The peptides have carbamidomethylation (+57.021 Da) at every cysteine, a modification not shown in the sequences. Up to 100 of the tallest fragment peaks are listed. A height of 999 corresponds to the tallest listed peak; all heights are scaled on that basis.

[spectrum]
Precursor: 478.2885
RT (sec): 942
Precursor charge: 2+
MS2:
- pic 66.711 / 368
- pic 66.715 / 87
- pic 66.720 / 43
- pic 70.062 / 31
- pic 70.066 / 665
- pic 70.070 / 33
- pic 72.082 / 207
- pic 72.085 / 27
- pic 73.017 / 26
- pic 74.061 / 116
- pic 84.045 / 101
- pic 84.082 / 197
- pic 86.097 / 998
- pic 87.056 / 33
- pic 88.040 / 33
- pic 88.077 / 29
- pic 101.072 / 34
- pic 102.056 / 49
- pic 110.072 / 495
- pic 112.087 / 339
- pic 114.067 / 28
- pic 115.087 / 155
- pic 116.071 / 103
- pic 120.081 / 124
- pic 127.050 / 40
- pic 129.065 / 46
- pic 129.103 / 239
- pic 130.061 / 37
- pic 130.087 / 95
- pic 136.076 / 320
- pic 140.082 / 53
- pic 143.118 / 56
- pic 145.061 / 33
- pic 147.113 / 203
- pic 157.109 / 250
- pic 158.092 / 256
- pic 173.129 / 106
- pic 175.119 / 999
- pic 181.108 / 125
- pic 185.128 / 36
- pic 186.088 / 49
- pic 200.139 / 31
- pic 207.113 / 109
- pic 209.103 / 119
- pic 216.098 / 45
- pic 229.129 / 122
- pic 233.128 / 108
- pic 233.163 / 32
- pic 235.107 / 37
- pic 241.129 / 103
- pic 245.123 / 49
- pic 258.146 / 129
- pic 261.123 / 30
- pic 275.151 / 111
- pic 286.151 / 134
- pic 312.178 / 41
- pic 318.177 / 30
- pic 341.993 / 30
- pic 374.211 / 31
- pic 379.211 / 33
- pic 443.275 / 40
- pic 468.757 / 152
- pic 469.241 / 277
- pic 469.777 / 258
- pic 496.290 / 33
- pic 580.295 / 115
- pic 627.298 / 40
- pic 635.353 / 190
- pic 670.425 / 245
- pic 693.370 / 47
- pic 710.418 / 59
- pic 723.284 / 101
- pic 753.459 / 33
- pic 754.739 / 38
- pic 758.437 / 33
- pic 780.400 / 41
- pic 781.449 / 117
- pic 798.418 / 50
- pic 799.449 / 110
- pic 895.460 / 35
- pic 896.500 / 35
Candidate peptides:
1) REPLTLAR 95%
Modifications: none
Intensity explained: 45%
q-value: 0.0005
Species: Myxococcus xanthus
Residues the ladder does not order: R1-E2, P3-L4, T5-L6
Fragment assignments: 175.119 -> y1, 670.425 -> y6, 286.151 -> b2, 496.290 -> b4, 710.418 -> b6, 781.449 -> b7, 157.109 -> y1-H2O, 158.092 -> y1-NH3, 229.129 -> y2-NH3, 753.459 -> a7, 469.777 -> p-NH3++, 70.066 -> imm(P), 74.061 -> imm(T), 84.045 -> imm(E-H2O), 86.097 -> imm(L/I), 102.056 -> imm(E), 112.087 -> imm(R-NH3)

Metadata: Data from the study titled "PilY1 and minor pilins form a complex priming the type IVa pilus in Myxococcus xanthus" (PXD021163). The sample was taken from Myxococcus xanthus DK 1622. Enzymatic digestion was performed using trypsin. The instrument in this experiment was Q Exactive.